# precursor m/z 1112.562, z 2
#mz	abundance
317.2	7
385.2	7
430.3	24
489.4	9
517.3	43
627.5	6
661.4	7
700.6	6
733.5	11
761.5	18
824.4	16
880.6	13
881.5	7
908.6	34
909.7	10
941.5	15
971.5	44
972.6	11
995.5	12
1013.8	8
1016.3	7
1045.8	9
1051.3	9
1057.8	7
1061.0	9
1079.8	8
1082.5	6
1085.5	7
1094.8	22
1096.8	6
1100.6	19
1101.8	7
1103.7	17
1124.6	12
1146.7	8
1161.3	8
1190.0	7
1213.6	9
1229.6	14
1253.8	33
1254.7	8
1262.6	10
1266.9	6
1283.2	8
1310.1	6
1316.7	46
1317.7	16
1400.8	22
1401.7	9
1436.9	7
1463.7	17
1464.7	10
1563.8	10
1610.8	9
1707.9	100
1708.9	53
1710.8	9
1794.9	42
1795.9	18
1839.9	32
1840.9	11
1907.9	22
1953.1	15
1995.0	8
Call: (tmt)-SLSPFFSEEFYFEIPR
Probability: 99%
Chemical formula: C105[13C]4H151N20[15N]O29; Calculated mass: 2223.1091 Da; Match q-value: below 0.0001; From protein: Ras GTPase-activating protein 2 (RASA2, Q15283)
Fragment annotation: 1707.9 (y_13) | 1708.9 (y_13 M+1) | 1316.7 (y_10) | 971.5 (y_7) | 517.3 (b_3) | 1794.9 (y_14) | 908.6 (b_6) | 1253.8 (b_9) | 1839.9 (b_13) | 430.3 (b_2) | 1907.9 (y_15) | 1400.8 (b_10) | 1100.6 (y_8) | 761.5 (b_5) | 1795.9 (y_14 M+1) | 1463.7 (y_11) | 1103.7 (precursor-H2O++) | 1317.7 (y_10 M+1) | 824.4 (y_6) | 1953.1 (b_14) | 1229.6 (y_9) | 880.6 (a_6) | 995.5 (b_7) | 1124.6 (b_8) | 972.6 (y_7 M+1) | 1840.9 (b_13 M+1) | 733.5 (a_5) | 1464.7 (y_11 M+1) | 1563.8 (b_11) | 909.7 (b_6 M+1) | 1610.8 (y_12) | 1710.8 (b_12) | 489.4 (a_3) | 1401.7 (b_10 M+1) | 1254.7 (b_9 M+1) | 661.4 (y_5) | 385.2 (y_3) | 317.2 (b_1) | 1082.5 (y_8-H2O) | 1096.8 (a_8)

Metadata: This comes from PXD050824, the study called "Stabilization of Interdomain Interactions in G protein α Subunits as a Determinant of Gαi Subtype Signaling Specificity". Species: Homo sapiens. Proteins were digested with trypsin. Instrument: Orbitrap Fusion; fragmentation: CID. Fragment masses are of low resolution, good to about 0.5 m/z.